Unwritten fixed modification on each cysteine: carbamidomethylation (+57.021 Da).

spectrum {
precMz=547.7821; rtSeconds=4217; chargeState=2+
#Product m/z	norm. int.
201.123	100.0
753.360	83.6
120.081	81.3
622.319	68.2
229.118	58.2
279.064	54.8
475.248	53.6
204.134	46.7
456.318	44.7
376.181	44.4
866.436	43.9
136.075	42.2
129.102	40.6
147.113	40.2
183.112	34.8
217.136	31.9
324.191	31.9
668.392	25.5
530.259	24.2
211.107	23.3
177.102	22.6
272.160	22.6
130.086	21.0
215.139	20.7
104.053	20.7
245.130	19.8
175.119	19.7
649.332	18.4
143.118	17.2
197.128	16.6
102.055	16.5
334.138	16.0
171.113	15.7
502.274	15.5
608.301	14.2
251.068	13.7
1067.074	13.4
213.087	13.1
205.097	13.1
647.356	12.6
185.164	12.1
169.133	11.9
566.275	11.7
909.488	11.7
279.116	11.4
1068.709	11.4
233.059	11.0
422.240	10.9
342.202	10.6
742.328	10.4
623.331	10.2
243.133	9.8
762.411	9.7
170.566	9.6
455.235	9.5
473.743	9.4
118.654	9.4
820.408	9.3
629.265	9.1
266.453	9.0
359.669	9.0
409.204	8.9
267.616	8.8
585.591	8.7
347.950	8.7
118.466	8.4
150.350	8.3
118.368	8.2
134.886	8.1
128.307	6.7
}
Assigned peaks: 201.12 -> a2; 753.36 -> y7; 120.08 -> F immonium; 622.32 -> y6; 229.12 -> b2; 475.25 -> y5; 204.13 -> y2; 376.18 -> y4; 866.44 -> y8; 129.10 -> y1-H2O; 147.11 -> y1; 217.14 -> int(IM-CO); 324.19 -> b3-H2O; 211.11 -> b2-H2O; 130.09 -> y1-NH3; 104.05 -> M immonium; 245.13 -> int(IM); 102.06 -> a1; 279.12 -> int(MF); 342.20 -> b3; 455.24 -> b4-H2O
Candidates, best first:
  EVIMFVGDGK (secure, 99%)
Modifications: none
Chemical formula: C49H79N11O15S
Calculated mass: 1093.5478 Da
Precursor mass error: +1.7 ppm
Share of listed intensity explained: 53%
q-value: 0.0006
Stretches of unproven order: E1-V2, G7-D8

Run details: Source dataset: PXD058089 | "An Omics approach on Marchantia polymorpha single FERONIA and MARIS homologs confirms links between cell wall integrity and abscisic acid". The sample analysed here came from Marchantia polymorpha. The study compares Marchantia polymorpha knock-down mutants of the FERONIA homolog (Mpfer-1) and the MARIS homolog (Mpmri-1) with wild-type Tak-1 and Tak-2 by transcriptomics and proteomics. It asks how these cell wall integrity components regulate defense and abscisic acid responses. Sample details: run type: fraction series; material: thallus with rhizoids; pooled conditions: Tak-1, Tak-2, Mpfer-1, Mpmri-1; extract: strong cation exchange fractionation; fraction: SCX fraction 5. Cleaved with trypsin. Spectra from Q Exactive Plus, fragmentation method HCD.